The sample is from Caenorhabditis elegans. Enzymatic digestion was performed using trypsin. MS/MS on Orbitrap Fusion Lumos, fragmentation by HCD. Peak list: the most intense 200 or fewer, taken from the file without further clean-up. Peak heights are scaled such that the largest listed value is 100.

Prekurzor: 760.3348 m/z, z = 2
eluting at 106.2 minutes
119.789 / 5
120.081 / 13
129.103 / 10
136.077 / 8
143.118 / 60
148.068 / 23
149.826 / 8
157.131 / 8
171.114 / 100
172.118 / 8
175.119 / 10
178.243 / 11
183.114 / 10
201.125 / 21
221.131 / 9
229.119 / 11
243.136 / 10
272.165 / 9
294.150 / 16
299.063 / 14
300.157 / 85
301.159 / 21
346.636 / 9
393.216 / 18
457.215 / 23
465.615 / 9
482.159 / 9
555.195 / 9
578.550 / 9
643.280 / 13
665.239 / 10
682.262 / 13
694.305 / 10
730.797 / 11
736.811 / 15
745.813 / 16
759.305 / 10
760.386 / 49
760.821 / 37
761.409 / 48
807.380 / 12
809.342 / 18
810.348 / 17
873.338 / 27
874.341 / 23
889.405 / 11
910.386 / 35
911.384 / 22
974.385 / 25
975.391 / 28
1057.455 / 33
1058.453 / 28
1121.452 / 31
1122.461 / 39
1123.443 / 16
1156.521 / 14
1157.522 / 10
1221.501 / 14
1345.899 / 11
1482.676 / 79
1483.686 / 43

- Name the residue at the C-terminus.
  K = lysine.

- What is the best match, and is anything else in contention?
  - GLEVFTN(deam)DADYM(ox)K | highly likely

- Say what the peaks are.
  120.081 (imm(F)), 129.103 (y1-H2O), 136.077 (imm(Y)), 143.118 (a2), 171.114 (b2), 172.118 (b2 M+1), 201.125 (internal EV-CO), 229.119 (internal EV), 243.136 (internal LE), 272.165 (a3), 294.150 (y2), 300.157 (b3), 301.159 (b3 M+1), 393.216 (y3-CH4SO), 457.215 (y3), 643.280 (y5), 694.305 (y6-CH4SO), 809.342 (y7-CH4SO), 810.348 (y7-CH4SO M+1), 873.338 (y7), 874.341 (y7 M+1), 910.386 (y8-CH4SO), 911.384 (y8-CH4SO M+1), 974.385 (y8), 975.391 (y8 M+1), 1057.455 (y9-CH4SO), 1058.453 (y9-CH4SO M+1), 1121.452 (y9), 1122.461 (y9 M+1), 1156.521 (y10-CH4SO), 1157.522 (y10-CH4SO M+1)

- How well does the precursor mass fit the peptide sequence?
  Computed m/z 760.3347, giving +0.1 ppm error.